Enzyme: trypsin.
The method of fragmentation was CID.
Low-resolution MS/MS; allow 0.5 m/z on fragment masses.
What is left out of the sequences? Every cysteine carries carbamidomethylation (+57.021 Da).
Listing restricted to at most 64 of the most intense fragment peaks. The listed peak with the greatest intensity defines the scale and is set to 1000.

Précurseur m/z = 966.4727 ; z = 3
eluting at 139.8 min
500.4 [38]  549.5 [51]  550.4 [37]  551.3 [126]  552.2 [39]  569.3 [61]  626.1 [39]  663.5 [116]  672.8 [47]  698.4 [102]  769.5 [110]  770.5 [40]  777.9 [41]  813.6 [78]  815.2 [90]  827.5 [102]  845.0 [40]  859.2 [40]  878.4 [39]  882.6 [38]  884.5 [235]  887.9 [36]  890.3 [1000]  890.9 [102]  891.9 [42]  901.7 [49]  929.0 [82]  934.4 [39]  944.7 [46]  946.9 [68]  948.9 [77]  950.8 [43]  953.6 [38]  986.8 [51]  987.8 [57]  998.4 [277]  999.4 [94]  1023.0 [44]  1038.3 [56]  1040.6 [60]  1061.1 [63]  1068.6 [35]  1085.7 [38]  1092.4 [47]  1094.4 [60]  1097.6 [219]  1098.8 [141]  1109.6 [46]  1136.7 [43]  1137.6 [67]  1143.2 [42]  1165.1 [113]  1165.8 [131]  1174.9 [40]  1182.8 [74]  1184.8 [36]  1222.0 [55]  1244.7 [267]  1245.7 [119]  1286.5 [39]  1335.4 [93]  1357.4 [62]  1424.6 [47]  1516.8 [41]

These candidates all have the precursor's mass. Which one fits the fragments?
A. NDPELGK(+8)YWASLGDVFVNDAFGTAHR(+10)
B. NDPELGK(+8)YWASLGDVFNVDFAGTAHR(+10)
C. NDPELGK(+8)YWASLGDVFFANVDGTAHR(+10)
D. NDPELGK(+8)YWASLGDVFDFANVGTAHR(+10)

NDPELGK(+8)YWASLGDVFVNDAFGTAHR(+10), option A.

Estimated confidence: 99%
Ion assignments: 551.3 [y5]; 698.4 [y6]; 769.5 [y7]; 884.5 [y8]; 998.4 [y9]; 1097.6 [y10]; 1244.7 [y11]; 815.2 [y15^2]; 1068.6 [y19^2]; 1136.7 [y20^2]; 890.3 [y24^3]; 569.3 [b5]; 777.9 [b14^2]; 827.5 [b15^2]; 950.8 [b17^2]; 1357.4 [b25^2]; 1165.1 [y21^2 or b21-H2O^2]; 770.5 [y7 13C]; 999.4 [y9 13C]; 1245.7 [y11 13C]